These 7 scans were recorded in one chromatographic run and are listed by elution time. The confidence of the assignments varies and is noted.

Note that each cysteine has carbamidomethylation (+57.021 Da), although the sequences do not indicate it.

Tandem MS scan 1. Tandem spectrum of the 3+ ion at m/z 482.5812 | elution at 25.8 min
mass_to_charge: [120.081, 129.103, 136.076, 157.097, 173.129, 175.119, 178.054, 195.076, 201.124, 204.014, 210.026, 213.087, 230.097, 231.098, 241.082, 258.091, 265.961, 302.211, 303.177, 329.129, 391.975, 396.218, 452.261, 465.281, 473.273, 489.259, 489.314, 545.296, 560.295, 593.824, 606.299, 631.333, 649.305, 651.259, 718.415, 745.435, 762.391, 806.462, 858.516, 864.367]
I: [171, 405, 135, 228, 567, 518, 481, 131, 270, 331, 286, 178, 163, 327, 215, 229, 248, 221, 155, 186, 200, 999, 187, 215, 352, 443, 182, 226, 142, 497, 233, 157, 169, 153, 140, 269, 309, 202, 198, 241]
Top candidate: EEPCALGAQSVKR via the M+1 peak
Est. probability: 0.99
Runners-up: -
PTMs: only the fixed ones | Elemental formula: C59H101N19O21S | Calculated monoisotopic mass: 1443.7140 Da | Share of listed intensity explained: 35% | Protein: Histone-lysine N-methyltransferase 2D (KMT2D, O14686) | Taxon: Homo sapiens
Peaks accounted for: 175.119 = y1 | 231.098 = a2 | 241.082 = b2-H2O | 329.129 = int(PCA) | 396.218 = y11^3+ | 465.281 = y9^2+ | 489.314 = y4 | 545.296 = y10^2+ | 593.824 = y11^2+ | 745.435 = y7 | 858.516 = y8

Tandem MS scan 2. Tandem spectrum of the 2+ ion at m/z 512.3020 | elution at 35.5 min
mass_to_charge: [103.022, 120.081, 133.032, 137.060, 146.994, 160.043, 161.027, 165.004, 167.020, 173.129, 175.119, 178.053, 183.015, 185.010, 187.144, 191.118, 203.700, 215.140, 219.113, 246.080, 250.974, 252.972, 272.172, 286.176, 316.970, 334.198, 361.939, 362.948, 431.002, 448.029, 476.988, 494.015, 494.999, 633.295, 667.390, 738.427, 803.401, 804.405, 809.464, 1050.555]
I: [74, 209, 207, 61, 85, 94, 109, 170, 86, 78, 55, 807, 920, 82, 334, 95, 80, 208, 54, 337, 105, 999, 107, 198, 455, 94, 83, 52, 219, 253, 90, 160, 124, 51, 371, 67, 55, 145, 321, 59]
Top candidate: TLAAPGQPLR
Est. probability: 0.75
Runners-up: -
Peaks accounted for: 175.119 = y1 | 187.144 = a2 | 215.140 = b2 | 286.176 = b3 | 334.198 = y6^2+ | 667.390 = y6 | 738.427 = y7 | 809.464 = y8

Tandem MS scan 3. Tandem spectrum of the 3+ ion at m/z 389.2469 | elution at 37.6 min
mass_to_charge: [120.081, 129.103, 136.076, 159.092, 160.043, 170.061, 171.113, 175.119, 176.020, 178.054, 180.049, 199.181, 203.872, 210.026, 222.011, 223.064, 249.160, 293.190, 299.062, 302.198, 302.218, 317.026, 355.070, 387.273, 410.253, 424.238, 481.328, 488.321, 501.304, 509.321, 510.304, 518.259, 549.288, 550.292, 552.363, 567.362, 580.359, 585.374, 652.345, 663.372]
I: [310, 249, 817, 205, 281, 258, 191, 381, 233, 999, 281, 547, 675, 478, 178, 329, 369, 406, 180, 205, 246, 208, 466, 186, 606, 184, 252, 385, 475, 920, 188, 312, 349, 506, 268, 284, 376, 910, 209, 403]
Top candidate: RVPGVAPTLVR via the M+1 peak
Est. probability: 0.99
Runners-up: -
PTMs: none | Elemental formula: C52H93N17O13 | Calculated monoisotopic mass: 1163.7139 Da | Share of listed intensity explained: 33% | Protein: Wilms tumor protein (WT1, P19544) | Taxon: Homo sapiens
Peaks accounted for: 175.119 = y1 | 293.190 = y5^2+ | 387.273 = y3 | 410.253 = b4 | 481.328 = a5 | 488.321 = y4 | 509.321 = b5 | 552.363 = a6 | 567.362 = y5-H2O | 580.359 = b6 | 585.374 = y5

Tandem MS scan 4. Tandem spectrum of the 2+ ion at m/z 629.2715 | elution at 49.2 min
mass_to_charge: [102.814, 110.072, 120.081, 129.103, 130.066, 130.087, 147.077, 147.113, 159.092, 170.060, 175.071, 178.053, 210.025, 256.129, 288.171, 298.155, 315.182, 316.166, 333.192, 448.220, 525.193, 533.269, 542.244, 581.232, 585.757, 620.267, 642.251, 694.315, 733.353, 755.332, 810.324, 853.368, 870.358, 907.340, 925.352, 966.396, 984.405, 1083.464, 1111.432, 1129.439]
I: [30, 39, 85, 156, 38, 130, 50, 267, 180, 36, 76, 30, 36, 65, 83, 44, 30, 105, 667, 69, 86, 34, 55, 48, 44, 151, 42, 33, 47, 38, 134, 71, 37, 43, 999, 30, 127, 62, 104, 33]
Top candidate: SSVNDIGDDWK and a sodium ion in place of a proton (+21.982 Da), position not fixed by the fragments
Est. probability: 0.90
Runners-up: -
Protein: Avidin (AVD, P02701) | Taxon: Gallus gallus
Peaks accounted for: 129.103 = y1-H2O | 130.087 = y1-NH3 | 147.077 = a2 | 147.113 = y1 | 159.092 = imm. W | 175.071 = b2 | 256.129 = b3-H2O | 315.182 = y2-H2O | 316.166 = y2-NH3 | 333.192 = y2 | 448.220 = y3 | 525.193 = b5 | 542.244 = y9^2+ | 585.757 = y10^2+ | 620.267 = y5 | 733.353 = y6 | 810.324 = b8 | 870.358 = y7 | 907.340 = b9-H2O | 925.352 = b9 | 966.396 = y8-H2O | 984.405 = y8 | 1083.464 = y9 | 1111.432 = b10

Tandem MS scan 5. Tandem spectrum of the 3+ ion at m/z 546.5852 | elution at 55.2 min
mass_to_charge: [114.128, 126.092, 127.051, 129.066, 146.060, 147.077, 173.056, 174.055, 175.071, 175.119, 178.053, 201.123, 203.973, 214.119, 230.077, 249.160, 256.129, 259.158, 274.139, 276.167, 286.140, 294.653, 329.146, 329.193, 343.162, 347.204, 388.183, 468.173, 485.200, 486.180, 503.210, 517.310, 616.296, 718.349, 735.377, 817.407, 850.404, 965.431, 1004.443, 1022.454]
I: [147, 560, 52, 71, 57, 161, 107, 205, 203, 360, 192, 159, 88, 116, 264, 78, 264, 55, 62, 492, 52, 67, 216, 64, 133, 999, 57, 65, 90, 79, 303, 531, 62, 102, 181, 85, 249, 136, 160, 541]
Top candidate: IGAVNCGDDRMLCR via the M+1 peak
Est. probability: 0.85
Runners-up: -
PTMs: only the fixed ones | Elemental formula: C63H109N23O22S3 | Calculated monoisotopic mass: 1635.7280 Da | Share of listed intensity explained: 22% | Protein: DnaJ homolog subfamily C member 10 (DNAJC10, Q8IXB1) | Taxon: Homo sapiens
Peaks accounted for: 175.119 = y1 | 718.349 = y5-NH3 | 735.377 = y5 | 850.404 = y6 | 965.431 = y7 | 1004.443 = y8-H2O | 1022.454 = y8

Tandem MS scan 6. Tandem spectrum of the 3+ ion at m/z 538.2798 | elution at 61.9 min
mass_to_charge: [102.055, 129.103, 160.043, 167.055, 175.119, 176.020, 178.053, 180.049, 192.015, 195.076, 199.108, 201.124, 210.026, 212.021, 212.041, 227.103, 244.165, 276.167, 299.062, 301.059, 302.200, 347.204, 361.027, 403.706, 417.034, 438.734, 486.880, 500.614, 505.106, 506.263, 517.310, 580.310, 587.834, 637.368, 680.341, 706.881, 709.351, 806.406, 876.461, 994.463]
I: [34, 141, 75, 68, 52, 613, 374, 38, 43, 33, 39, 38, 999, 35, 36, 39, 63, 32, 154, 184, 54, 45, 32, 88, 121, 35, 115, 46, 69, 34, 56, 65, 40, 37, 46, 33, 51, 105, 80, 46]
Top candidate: KETFLTSPEELYR
Est. probability: 0.90
Runners-up: -
PTMs: none | Elemental formula: C73H113N17O24 | Calculated monoisotopic mass: 1611.8144 Da | Share of listed intensity explained: 10% | Protein: Activator of 90 kDa heat shock protein ATPase homolog 1 (AHSA1, O95433) | Taxon: Homo sapiens
Peaks accounted for: 102.055 = imm. E | 175.119 = y1 | 403.706 = y6^2+ | 506.263 = b4 | 580.310 = y4 | 709.351 = y5 | 806.406 = y6

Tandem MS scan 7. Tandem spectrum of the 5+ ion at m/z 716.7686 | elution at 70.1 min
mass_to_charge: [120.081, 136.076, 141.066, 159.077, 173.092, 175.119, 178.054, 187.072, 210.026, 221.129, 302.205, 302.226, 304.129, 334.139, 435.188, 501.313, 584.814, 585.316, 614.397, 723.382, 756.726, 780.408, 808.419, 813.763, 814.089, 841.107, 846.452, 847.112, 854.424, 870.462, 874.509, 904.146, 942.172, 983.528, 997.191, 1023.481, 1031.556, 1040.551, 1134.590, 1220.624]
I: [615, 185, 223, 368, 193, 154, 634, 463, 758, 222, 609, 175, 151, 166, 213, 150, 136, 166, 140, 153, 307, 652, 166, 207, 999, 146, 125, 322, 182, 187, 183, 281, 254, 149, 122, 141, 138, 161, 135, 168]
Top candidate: GEFTGTYITAVTATSN[Deamidated]EIKESPLHGTQNTINKR
Est. probability: 0.45
Runners-up: -
Peaks accounted for: 120.081 = imm. F | 136.076 = imm. Y | 159.077 = a2 | 173.092 = int(TA) | 175.119 = y1 | 187.072 = b2 | 334.139 = b3 | 435.188 = b4 | 584.814 = y10^2+ | 585.316 = y10^2+ isotope | 756.726 = y20^3+ | 780.408 = y21^3+ | 814.089 = y22^3+ | 847.112 = y23^3+ | 942.172 = y26^3+ | 1023.481 = b10-H2O | 1031.556 = y9 | 1040.551 = y18^2+ | 1134.590 = y20^2+ | 1220.624 = y22^2+

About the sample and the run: Species: Homo sapiens. Conditions of this sample: strain: NB4; material: cells; extract: neutravidin pulldown of biotinylated proteins; method: BioID, label-free DDA, Q Exactive HF-X. Proteolytic enzyme: trypsin. Fragmentation: HCD.